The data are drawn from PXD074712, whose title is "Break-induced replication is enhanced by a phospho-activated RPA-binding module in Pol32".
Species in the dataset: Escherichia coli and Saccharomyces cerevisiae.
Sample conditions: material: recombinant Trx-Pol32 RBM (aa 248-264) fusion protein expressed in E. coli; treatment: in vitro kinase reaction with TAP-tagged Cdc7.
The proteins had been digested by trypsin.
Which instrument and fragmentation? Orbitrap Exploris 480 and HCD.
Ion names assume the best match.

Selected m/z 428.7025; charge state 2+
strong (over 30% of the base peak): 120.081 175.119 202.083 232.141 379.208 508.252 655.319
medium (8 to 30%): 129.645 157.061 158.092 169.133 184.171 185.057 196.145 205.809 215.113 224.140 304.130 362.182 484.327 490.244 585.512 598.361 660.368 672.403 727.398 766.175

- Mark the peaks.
    175.12 y(1) +R
  232.14 y(2) +G
  379.21 y(3) +F
  508.25 y(4) +E
  655.32 y(5) +F
  202.08 b(2) +SN
  158.09 y(1)-NH3
  215.11 y(2)-NH3
  362.18 y(3)-NH3
  490.24 y(4)-H2O
  185.06 b(2)-NH3
  120.08 imm(F)

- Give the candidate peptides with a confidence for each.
  1. SNFEFGR: secure, 99%

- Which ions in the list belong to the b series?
  b2.

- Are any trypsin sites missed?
  No missed cleavages.

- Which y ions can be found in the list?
  y1, y2, y3, y4 and y5.